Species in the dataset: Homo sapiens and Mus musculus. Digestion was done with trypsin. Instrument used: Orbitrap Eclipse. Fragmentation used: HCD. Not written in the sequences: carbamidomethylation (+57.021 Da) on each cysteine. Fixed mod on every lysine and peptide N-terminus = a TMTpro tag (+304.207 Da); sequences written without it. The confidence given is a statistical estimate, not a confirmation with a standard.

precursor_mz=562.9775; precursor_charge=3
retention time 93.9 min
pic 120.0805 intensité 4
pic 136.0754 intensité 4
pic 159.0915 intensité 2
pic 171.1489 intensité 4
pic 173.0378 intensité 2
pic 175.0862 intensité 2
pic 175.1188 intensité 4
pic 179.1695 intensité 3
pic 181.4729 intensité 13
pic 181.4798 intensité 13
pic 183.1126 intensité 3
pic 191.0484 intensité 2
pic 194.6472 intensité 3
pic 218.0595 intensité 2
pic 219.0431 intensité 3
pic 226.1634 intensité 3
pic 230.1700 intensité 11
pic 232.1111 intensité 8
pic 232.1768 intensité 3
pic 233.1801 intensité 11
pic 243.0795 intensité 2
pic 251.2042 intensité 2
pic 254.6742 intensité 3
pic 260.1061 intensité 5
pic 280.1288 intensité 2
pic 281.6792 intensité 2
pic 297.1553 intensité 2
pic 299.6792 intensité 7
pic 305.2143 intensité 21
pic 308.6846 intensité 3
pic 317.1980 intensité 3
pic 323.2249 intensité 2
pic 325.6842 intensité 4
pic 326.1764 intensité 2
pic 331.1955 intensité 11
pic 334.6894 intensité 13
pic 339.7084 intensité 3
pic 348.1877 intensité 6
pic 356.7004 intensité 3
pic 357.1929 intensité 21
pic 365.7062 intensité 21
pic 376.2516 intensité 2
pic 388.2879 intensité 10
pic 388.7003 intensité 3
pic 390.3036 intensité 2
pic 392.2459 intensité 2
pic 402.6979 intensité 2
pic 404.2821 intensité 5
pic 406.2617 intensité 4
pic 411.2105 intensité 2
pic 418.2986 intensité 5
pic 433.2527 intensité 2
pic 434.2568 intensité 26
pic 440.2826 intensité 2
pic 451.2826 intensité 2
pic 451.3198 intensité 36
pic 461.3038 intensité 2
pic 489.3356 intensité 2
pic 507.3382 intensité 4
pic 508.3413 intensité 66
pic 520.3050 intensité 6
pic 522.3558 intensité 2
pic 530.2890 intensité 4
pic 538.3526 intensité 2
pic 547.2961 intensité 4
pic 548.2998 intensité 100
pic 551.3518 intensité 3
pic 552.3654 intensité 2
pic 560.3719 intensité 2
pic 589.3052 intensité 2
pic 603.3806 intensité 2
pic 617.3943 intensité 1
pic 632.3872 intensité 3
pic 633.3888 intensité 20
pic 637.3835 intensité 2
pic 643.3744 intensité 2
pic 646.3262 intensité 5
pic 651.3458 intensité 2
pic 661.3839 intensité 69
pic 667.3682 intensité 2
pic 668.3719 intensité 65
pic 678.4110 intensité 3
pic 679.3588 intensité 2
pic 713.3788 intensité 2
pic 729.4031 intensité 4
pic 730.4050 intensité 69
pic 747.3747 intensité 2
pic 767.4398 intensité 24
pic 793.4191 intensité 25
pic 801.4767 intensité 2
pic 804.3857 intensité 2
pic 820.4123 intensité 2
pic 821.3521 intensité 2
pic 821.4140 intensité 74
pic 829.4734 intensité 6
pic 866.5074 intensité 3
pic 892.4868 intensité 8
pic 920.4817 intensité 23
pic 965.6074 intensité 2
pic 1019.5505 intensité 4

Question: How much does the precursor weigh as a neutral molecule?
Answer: The value is 1685.911 Da, the product of (m/z − 1.00728) and 3.

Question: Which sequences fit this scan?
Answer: ENLCVVCGK
ID confidence: almost certain

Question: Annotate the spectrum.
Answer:
451.3198	y1
226.1634	y1²⁺
508.3413	y2
254.6742	y2²⁺
668.3719	y3
334.6894	y3²⁺
767.4398	y4
866.5074	y5
434.2568	b1
548.2998	b2
661.3839	b3
821.4140	b4
920.4817	b5
1019.5505	b6
651.3458	y3-NH3
326.1764	y3-NH3²⁺
530.2890	b2-H2O
643.3744	b3-H2O
804.3857	b4-NH3
406.2617	a1
520.3050	a2
633.3888	a3
793.4191	a4
892.4868	a5
218.0595	internal CG
232.1111	internal CV-CO
260.1061	internal CV
305.2143	intact tag

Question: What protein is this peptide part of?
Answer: Exonuclease 3'-5' domain-containing protein 2 (EXD2, Q9NVH0, Homo sapiens), residues 417 to 425; it is shared, with other genes numbering 1.

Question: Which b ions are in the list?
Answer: b1, b2, b3, b4, b5 and b6.

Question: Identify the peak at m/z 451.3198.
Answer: The signal at m/z 451.3198 corresponds to y1, namely the last residue (K), charge 1+.

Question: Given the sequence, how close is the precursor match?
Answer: Theory gives m/z 562.9769; the error is then +1.0 ppm.